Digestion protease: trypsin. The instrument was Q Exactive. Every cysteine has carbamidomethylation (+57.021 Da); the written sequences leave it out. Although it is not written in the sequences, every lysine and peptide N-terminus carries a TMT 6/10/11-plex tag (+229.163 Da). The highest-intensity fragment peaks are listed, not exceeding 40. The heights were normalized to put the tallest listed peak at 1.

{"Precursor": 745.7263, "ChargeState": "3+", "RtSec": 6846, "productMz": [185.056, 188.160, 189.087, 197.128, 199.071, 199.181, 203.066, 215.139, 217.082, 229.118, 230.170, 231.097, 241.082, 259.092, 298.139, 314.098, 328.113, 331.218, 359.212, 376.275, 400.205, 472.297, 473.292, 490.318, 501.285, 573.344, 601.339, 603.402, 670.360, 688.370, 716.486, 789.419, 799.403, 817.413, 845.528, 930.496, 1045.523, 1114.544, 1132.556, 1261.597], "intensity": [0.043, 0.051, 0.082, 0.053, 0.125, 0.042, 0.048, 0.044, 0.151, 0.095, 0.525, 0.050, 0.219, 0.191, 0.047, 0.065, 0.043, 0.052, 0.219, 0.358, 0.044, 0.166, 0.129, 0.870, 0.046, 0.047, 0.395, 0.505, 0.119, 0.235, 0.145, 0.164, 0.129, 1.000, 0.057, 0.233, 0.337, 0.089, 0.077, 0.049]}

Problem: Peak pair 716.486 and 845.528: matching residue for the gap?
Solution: The separation is 129.042, consistent with glutamate (E) at residue mass 129.043.

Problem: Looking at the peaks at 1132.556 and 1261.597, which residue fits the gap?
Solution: The gap amounts to 129.041; the matching residue is glutamate (E) at residue mass 129.043.

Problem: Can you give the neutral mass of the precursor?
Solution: It is 2234.157 Da, since (m/z − 1.00728) × 3 gives that value.

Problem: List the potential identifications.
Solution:
#1 EIESEIDSEEELINK, very high, 99%

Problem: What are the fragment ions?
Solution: [(376.275, "y1"), (490.318, "y2"), (603.402, "y3"), (716.486, "y4"), (845.528, "y5"), (359.212, "b1"), (472.297, "b2"), (601.339, "b3"), (688.370, "b4"), (817.413, "b5"), (930.496, "b6"), (1045.523, "b7"), (1132.556, "b8"), (1261.597, "b9"), (473.292, "y2-NH3"), (670.360, "b4-H2O"), (799.403, "b5-H2O"), (1114.544, "b8-H2O"), (331.218, "a1"), (573.344, "a3"), (789.419, "a5"), (185.056, "internal DS-H2O"), (189.087, "internal ES-CO"), (199.071, "internal ES-H2O"), (203.066, "internal DS"), (217.082, "internal ES"), (229.118, "internal ID"), (231.097, "internal EE-CO"), (241.082, "internal EE-H2O"), (259.092, "internal EE"), (230.170, "cleaved tag")]

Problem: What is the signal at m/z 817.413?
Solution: What appears at m/z 817.413 is b5, namely the first 5 residues (EIESE), charge 1+.

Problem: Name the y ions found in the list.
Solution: y1, y2, y3, y4 and y5.